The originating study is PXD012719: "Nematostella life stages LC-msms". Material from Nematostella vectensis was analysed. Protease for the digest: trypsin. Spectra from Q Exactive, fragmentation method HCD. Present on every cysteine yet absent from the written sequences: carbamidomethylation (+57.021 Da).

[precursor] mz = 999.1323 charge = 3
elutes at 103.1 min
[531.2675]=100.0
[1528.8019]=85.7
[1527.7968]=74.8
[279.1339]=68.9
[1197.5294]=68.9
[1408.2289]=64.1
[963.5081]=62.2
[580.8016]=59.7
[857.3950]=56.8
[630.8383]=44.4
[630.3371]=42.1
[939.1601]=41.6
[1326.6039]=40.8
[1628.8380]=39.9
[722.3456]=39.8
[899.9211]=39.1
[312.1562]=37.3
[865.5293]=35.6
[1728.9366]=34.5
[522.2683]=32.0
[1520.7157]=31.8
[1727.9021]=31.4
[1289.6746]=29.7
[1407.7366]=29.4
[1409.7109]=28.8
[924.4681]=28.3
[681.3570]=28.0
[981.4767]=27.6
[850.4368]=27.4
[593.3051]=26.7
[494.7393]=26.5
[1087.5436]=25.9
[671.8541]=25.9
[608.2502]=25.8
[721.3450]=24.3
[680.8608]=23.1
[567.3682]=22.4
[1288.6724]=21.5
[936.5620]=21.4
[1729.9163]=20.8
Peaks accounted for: y4 (522.2683), y5 (593.3051), y6 (722.3456), y7 (850.4368), b6 (857.3950), y15^2+ (899.9211), y8 (981.4767), b9 (1197.5294), y11 (1326.6039)
Rank 1: FRENYFPQDPDFITDEMKEAPSYR - 0.90
Calculated monoisotopic mass: 2994.3494 Da
Share of listed intensity explained: 23%
Bond coverage: 8 of 23
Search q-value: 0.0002
Protein match: Uncharacterized protein (NEMVEDRAFT_v1g70038, A7S7J2)
Residues the ladder does not order: F1-F6, P7-D9, P10-I13, T14-E16, P21-R24